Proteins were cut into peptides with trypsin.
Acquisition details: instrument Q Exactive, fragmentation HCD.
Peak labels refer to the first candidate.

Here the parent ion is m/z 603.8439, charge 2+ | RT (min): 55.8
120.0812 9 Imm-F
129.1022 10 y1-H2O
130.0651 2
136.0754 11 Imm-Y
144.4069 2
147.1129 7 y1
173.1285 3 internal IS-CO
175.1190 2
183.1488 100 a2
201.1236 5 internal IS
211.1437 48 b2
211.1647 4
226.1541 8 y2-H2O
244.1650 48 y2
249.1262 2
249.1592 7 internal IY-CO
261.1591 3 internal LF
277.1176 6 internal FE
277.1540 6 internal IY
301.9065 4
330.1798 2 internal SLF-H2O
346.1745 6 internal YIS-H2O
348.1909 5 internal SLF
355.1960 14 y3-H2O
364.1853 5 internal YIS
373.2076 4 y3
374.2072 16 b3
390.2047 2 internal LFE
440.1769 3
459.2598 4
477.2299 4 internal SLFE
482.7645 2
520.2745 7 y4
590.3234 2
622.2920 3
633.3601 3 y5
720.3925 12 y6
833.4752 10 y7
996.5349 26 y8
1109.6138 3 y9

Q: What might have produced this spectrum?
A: PIYISLFEPK
How sure: 0.99

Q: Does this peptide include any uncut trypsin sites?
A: None present.

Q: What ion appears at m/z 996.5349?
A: That's y8 at m/z 996.5349, in other words the last 8 residues (YISLFEPK), charge 1+.

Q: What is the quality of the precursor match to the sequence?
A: Expected m/z 603.8421; deviation +3.0 ppm.